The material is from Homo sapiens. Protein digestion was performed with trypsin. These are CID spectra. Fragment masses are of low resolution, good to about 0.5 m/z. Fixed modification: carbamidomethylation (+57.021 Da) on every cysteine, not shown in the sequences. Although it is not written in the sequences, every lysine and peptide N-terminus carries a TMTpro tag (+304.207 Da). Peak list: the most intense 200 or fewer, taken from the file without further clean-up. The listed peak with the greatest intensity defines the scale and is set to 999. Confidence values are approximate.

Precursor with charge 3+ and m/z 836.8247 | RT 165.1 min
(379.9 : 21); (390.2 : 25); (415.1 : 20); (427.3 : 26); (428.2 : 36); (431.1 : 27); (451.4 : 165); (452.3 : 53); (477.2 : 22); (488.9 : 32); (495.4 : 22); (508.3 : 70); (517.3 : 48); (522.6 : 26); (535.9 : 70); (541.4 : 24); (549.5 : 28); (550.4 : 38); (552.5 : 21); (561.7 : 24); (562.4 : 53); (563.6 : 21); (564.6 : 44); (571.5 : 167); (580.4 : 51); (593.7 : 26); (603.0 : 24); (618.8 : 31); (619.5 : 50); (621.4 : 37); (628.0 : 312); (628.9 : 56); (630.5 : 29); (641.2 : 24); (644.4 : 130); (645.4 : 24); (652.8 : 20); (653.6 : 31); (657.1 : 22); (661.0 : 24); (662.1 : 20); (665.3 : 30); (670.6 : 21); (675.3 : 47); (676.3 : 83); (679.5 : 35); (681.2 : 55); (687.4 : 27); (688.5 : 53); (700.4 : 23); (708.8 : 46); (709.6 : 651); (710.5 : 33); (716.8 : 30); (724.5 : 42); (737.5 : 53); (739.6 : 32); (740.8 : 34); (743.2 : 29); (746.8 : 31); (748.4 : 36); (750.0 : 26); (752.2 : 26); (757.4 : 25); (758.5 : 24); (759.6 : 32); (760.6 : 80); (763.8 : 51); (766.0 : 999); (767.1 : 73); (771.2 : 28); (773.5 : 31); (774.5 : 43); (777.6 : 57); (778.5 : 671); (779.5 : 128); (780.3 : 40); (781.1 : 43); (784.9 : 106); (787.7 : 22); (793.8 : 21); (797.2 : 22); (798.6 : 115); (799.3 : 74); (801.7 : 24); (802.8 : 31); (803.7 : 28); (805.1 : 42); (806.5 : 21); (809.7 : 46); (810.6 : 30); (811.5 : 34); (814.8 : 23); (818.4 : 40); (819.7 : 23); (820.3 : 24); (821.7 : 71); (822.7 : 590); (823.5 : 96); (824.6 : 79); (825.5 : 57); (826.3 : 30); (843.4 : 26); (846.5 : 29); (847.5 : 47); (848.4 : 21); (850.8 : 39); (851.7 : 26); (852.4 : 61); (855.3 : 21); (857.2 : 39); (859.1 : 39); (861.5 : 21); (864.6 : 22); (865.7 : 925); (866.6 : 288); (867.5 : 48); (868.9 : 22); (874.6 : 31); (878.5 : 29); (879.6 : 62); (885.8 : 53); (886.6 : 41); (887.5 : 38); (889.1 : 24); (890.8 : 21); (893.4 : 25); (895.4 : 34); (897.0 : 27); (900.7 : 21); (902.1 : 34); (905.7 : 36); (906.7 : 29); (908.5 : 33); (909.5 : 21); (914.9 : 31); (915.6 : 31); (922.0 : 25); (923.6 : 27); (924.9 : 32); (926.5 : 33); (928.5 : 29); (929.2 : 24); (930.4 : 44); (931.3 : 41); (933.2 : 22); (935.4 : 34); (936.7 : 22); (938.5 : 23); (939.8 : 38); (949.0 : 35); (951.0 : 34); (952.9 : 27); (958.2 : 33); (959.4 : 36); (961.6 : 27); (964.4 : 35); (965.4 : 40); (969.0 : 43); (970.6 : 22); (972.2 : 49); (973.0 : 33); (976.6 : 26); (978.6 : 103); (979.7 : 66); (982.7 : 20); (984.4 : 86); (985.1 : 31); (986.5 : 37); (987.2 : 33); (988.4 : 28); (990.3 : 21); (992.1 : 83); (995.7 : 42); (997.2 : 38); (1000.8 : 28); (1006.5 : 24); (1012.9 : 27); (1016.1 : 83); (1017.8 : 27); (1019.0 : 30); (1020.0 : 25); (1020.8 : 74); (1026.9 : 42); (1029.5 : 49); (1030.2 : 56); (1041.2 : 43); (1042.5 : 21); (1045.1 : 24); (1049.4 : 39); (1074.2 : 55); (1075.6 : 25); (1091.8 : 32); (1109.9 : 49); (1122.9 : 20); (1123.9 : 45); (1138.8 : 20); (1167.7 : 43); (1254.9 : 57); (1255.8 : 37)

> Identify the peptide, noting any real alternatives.
EPIPSLEAIYLLSPTEK
Probability correct: 99%

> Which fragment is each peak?
451.4 [y1], 452.3 [y1 isotope], 571.5 [b8 2+], 580.4 [y2], 628.0 [y8 2+ or b9 2+], 644.4 [b3], 645.4 [b3 isotope], 709.6 [b10 2+], 766.0 [b11 2+], 778.5 [y4], 779.5 [y4 isotope], 784.9 [y11 2+], 822.7 [b12 2+], 865.7 [y5 or b13 2+], 978.6 [y6], 979.7 [y6 isotope]

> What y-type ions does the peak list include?
y1, y2, y4, y6 and y11.

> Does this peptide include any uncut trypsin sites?
None.

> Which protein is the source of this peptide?
Syntaxin-binding protein 2 (STXBP2, Q15833), residues 66 to 82.

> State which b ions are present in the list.
b3, b8, b10, b11 and b12.